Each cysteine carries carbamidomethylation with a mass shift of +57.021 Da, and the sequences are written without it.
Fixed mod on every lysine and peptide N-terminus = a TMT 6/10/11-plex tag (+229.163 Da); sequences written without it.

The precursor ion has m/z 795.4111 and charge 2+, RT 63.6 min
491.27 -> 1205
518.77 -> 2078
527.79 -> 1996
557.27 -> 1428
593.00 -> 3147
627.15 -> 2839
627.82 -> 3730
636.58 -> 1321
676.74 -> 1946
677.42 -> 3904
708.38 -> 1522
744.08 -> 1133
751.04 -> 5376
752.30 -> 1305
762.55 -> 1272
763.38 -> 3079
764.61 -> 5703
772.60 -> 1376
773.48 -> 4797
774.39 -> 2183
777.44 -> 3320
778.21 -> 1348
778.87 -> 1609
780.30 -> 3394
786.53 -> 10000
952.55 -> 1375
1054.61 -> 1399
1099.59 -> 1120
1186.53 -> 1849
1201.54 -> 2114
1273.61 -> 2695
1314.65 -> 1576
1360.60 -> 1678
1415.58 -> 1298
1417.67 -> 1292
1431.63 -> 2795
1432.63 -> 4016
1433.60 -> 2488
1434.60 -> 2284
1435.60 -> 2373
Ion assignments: {"491.27": "b3", "751.04": "y6", "752.30": "b5", "786.53": "p-H2O^2", "952.55": "y8", "1054.61": "b8", "1099.59": "y9", "1186.53": "y10", "1201.54": "b9", "1273.61": "y11", "1314.65": "b10", "1415.58": "b11"}
What it could be: {"SSSFNSNTFLTR": "99%"}
Molecular formula: C66[13C]4H109N18[15N]O23 | Monoisotopic mass: 1588.8048 Da | Precursor error: +1.8 ppm | Explained intensity: 31% | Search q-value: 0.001 | Order not shown by the fragments: N7-T8

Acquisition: Sampled organism(s): Homo sapiens. Sample details: run type: fraction series; strain: Jurkat; material: cells; health: T-cell acute lymphoblastic leukemia cell line; time: 4 hours; tmt channels: vehicle (DMSO) x3, ALV1 1 µM, ALV2 1 µM; fraction: 4. The sample was digested using trypsin. Acquisition details: instrument Orbitrap Fusion Lumos, fragmentation CID. Fragment m/z values are accurate only to about 0.5.